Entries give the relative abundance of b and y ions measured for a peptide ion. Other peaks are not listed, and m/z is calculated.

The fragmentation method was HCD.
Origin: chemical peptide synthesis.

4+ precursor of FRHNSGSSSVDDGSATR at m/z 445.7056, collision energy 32
(175.119, 36) <y1>
(217.622, 8) <y4++>
(276.167, 40) <y2>
(278.143, 7) <b4++>
(304.177, 10) <b2>
(321.659, 13) <b5++>
(347.204, 76) <y3>
(350.170, 29) <b6++>
(393.686, 42) <b7++>
(434.236, 56) <y4>
(437.202, 24) <b8++>
(441.236, 9) <b3>
(480.718, 40) <b9++>
(491.257, 100) <y5>
(530.252, 3) <b10++>
(555.279, 14) <b4>
(587.765, 16) <b11++>
(606.284, 48) <y6>
(642.311, 10) <b5>
(673.790, 2) <b13++>
(699.332, 14) <b6>
(721.311, 48) <y7>
(786.364, 14) <b7>
(873.396, 9) <b8>
(960.428, 12) <b9>

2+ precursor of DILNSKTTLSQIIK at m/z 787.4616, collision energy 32
(147.113, 48) <y1>
(229.118, 100) <b2>
(260.197, 48) <y2>
(342.202, 30) <b3>
(373.281, 12) <y3>
(456.245, 14) <b4>
(501.340, 11) <y4>
(516.327, 5) <y9++>
(543.277, 12) <b5>
(559.843, 11) <y10++>
(588.372, 30) <y5>
(601.325, 7) <b11++>
(616.864, 32) <y11++>
(671.372, 4) <b6>
(673.406, 54) <y12++>
(701.456, 16) <y6>
(729.948, 18) <y13++>
(802.503, 29) <y7>
(873.468, 7) <b8>
(903.551, 82) <y8>
(986.552, 9) <b9>
(1031.646, 25) <y9>
(1073.584, 7) <b10>
(1118.678, 43) <y10>
(1201.642, 20) <b11>
(1232.721, 43) <y11>
(1314.726, 12) <b12>

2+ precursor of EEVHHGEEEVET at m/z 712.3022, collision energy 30
(120.066, 12) <y1>
(249.108, 12) <y2>
(259.092, 8) <b2>
(348.177, 3) <y3>
(358.161, 3) <b3>
(409.675, 4) <b7++>
(465.196, 11) <y8++>
(474.196, 15) <b8++>
(477.219, 2) <y4>
(495.220, 4) <b4>
(538.718, 100) <b9++>
(588.252, 36) <b10++>
(632.279, 5) <b5>
(652.773, 25) <b11++>
(689.300, 4) <b6>
(818.343, 11) <b7>
(929.385, 6) <y8>
(947.385, 11) <b8>
(1066.444, 1) <y9>
(1076.428, 46) <b9>
(1165.512, 1) <y10>
(1175.496, 32) <b10>
(1304.539, 5) <b11>

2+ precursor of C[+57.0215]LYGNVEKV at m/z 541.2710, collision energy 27
(118.086, 16) <y1>
(246.181, 17) <y2>
(274.122, 43) <b2>
(375.224, 6) <y3>
(437.185, 6) <b3>
(482.731, 18) <b8++>
(588.335, 5) <y5>
(645.357, 28) <y6>
(707.318, 4) <b6>
(808.420, 100) <y7>
(836.361, 9) <b7>
(921.504, 8) <y8>
(964.456, 8) <b8>

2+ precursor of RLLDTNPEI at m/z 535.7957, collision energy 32
(132.102, 6) <y1>
(261.145, 1) <y2>
(357.201, 1) <b6++>
(358.197, 16) <y3>
(383.277, 3) <b3>
(405.727, 1) <b7++>
(498.303, 11) <b4>
(599.351, 8) <b5>
(713.394, 100) <b6>
(939.489, 13) <b8>

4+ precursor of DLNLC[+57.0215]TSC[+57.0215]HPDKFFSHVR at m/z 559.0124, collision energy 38
(175.119, 61) <y1>
(206.127, 5) <y3++>
(229.118, 55) <b2>
(249.643, 3) <y4++>
(274.187, 15) <y2>
(323.177, 9) <y5++>
(343.161, 29) <b3>
(378.201, 3) <y9+++>
(396.711, 6) <y6++>
(411.246, 20) <y3>
(423.888, 5) <y10+++>
(456.245, 3) <b4>
(460.759, 11) <y7++>
(498.278, 56) <y4>
(506.242, 7) <y12+++>
(518.272, 4) <y8++>
(539.925, 11) <y13+++>
(566.799, 50) <y9++>
(593.268, 12) <y14+++>
(635.328, 30) <y10++>
(645.347, 65) <y5>
(715.343, 16) <y11++>
(758.859, 47) <y12++>
(792.415, 45) <y6>
(809.383, 74) <y13++>
(889.398, 49) <y14++>
(920.510, 35) <y7>
(1035.537, 14) <y8>
(1132.590, 100) <y9>
(1269.649, 6) <y10>